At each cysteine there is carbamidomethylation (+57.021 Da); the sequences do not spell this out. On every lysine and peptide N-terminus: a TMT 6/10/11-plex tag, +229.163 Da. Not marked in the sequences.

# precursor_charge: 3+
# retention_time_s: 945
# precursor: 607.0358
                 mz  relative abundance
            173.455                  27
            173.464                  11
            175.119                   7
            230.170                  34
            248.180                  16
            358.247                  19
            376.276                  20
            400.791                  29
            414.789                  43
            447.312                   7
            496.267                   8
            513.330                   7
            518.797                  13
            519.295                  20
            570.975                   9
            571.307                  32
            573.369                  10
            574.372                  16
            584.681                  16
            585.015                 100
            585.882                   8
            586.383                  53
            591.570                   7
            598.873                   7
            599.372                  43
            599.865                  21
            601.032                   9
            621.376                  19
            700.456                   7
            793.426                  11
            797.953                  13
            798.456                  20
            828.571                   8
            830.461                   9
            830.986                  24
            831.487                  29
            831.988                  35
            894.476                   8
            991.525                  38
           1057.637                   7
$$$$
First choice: KQLPTGDSSAK
Confidence: 99%
Competing matches: none
PTMs: only the fixed ones
Molecular formula: C71[13C]12H142N17[15N]3O24
Calculated monoisotopic mass: 1818.0819 Da
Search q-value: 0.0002
Precursor neutral mass: 1818.086 Da
Stretches of unproven order: K1-Q2, G6-D7
Peak identities: tag ion = 230.170, b2 2+ = 358.247, y1 = 376.276, b3 2+ = 414.789, y2 = 447.312, y8 2+ = 496.267, b7 2+ = 599.865, parent-H2O 3+ = 601.032, y4 = 621.376, y6 = 793.426, b3 = 828.571, y7 = 894.476, y8 = 991.525

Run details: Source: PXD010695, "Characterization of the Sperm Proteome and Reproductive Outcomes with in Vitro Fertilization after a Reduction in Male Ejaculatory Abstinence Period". Sample origin: Homo sapiens. Proteins were digested with trypsin. Fragmentation by HCD; spectra measured on Orbitrap Fusion.